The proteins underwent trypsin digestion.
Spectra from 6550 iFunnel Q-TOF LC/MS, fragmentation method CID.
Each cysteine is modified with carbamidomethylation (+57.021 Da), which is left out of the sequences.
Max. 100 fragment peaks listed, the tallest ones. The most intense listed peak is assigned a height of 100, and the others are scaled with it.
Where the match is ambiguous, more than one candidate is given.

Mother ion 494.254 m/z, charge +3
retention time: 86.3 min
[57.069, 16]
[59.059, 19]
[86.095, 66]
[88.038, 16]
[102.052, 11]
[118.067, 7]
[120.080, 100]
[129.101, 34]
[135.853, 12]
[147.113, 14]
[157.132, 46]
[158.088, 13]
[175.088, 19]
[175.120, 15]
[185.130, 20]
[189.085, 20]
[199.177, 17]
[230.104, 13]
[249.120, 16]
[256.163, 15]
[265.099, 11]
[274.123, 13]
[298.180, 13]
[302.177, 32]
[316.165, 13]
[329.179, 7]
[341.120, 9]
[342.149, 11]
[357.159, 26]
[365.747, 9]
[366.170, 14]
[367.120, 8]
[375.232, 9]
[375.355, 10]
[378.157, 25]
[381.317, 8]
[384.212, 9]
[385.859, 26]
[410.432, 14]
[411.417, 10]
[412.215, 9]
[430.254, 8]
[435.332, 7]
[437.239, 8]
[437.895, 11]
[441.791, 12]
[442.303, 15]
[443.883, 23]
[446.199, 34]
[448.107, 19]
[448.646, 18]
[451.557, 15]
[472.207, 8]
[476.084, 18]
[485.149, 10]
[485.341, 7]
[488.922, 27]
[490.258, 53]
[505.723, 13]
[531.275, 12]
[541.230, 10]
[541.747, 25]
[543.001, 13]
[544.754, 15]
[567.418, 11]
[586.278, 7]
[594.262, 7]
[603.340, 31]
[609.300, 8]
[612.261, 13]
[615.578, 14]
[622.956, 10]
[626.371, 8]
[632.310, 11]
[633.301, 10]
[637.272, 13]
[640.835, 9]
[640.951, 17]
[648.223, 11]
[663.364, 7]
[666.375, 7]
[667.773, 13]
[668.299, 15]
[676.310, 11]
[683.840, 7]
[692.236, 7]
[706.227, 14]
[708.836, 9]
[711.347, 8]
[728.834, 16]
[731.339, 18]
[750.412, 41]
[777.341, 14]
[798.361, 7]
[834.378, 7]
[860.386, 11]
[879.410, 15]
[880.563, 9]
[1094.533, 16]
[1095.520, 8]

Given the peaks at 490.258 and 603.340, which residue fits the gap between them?
The interval measures 113.082 and matches leucine or isoleucine (L/I), residue mass 113.084.

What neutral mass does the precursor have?
Subtract 1.00728 from the m/z and multiply the result by 3: 1479.740 Da.

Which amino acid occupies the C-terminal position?
Arginine, R.

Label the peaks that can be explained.
175.120 (y1 +R), 375.232 (y3 +SL), 490.258 (y4 +D), 603.340 (y5 +L), 302.177 (y5++), 750.412 (y6 +F), 1094.533 (y10), 274.123 (b3 +AMA), 731.339 (b8), 860.386 (b9-H2O), 175.088 (a2), 256.163 (internal ALA), 329.179 (internal LAGS), 86.095 (immonium L/I), 88.038 (immonium D), 120.080 (immonium F)

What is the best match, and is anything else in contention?
AMALAGSEFLDSLR [0.99]

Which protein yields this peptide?
Uncharacterized protein (L484_001701, W9R7K2, Morus notabilis), residues 237 to 250.

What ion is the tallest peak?
Ion: immonium F. m/z: 120.080. Corresponds to the immonium ion of phenylalanine.

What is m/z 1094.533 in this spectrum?
The peak at m/z 1094.533 comes from y10, that is, the last 10 residues (AGSEFLDSLR), charge 1+.

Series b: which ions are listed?
b3 and b8.